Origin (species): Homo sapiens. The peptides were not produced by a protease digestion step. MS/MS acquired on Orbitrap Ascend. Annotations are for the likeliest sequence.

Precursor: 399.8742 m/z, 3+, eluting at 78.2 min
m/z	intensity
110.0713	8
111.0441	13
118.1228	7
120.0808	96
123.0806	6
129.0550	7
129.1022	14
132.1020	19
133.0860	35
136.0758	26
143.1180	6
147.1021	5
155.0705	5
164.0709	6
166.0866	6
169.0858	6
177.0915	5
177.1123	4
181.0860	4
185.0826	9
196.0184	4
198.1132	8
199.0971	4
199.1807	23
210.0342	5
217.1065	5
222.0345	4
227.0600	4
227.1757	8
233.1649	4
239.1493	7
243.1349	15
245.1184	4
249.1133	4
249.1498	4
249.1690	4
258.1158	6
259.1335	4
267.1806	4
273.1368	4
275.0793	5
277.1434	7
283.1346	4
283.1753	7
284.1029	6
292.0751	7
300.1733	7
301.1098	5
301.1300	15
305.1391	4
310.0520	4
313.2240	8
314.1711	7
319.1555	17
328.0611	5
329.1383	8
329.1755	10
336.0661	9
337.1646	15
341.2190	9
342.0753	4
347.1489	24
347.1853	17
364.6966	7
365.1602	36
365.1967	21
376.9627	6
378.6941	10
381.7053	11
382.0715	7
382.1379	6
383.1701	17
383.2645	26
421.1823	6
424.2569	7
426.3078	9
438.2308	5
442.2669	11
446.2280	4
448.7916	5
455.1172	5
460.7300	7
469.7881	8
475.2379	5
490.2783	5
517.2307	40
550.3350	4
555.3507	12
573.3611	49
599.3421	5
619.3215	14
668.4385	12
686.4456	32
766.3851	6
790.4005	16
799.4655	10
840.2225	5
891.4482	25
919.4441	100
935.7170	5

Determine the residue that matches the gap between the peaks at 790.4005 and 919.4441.
The gap equals 129.0436 and corresponds to glutamate (E), which has a residue mass of 129.0426.

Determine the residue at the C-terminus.
Leucine or isoleucine, L/I.

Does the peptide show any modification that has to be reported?
Modifications to report: none.

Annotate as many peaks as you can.
- y1, 132.10
- b2, 301.13
- b5++, 314.17
- b6, 790.40
- b7, 919.44
- a2, 273.14
- a7, 891.45
- internal ARVY, 490.28
- Imm-H, 110.07
- Imm-F, 120.08
- Imm-Y, 136.08

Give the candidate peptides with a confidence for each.
YHARVYEFL
Chance of being right: 95%

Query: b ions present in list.
b2, b5, b6 and b7.

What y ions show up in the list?
y1.